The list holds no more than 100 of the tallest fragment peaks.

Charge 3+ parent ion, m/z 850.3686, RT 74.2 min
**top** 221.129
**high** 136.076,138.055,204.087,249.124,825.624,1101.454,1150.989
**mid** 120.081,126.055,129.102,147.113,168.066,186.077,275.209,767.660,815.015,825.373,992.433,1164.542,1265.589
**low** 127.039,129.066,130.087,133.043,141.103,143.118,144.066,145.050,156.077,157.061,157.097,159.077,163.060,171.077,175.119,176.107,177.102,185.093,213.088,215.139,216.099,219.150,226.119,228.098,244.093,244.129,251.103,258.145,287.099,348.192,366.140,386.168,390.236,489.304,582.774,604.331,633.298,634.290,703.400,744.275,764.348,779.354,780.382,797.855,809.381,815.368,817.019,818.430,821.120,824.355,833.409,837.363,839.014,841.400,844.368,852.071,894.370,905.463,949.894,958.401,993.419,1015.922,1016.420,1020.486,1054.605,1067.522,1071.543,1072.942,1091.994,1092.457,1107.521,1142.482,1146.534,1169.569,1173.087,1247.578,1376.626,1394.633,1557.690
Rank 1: TFVGNDQDDYETGSDSDVDVDKK (prob. 0.99)
Mods: none
Formula: C105H157N27O47
Calculated mass: 2548.0725 Da
Intensity explained: 61%
Backbone bonds with an ion: 20 of 22
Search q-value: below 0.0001
Protein match: LEM domain-containing protein (101739908, A0A8R2LXJ7)
Protein positions: 145-167
Neutral mass: 2548.084 Da
Ions assigned: 120.081 -> immonium F, 129.102 -> y1-H2O, 130.087 -> y1-NH3, 136.076 -> immonium Y, 147.113 -> y1, 157.097 -> int(VG), 159.077 -> int(TG), 216.099 -> int(DQ-CO), 221.129 -> a2, 244.093 -> int(DQ), 244.129 -> int(DK), 249.124 -> b2, 275.209 -> y2, 287.099 -> int(GND), 348.192 -> b3, 386.168 -> int(VGND), 390.236 -> y3, 489.304 -> y4, 582.774 -> y11++, 604.331 -> y5, 633.298 -> y12++, 634.290 -> b6, 703.400 -> y6, 767.660 -> y21+++, 779.354 -> y14++, 818.430 -> y7, 844.368 -> precursor-H2O+++, 894.370 -> y16++, 905.463 -> y8, 949.894 -> y17-NH3++, 958.401 -> y17++, 1015.922 -> y18++, 1016.420 -> y18++ 13C, 1020.486 -> y9, 1072.942 -> y19++, 1092.457 -> y20-H2O++, 1101.454 -> y20++, 1107.521 -> y10, 1142.482 -> y21-NH3++, 1146.534 -> y11-H2O, 1150.989 -> y21++, 1164.542 -> y11, 1247.578 -> y12-H2O, 1265.589 -> y12, 1376.626 -> y13-H2O, 1394.633 -> y13, 1557.690 -> y14

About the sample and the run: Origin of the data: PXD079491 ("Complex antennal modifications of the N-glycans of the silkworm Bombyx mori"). This one is from Bombyx mori. Sample details: extract: HILIC glycopeptide enrichment, trypsin in-solution digest. The protein sample was treated with trypsin for digestion. Precursors were fragmented using HCD; instrument: Q Exactive HF.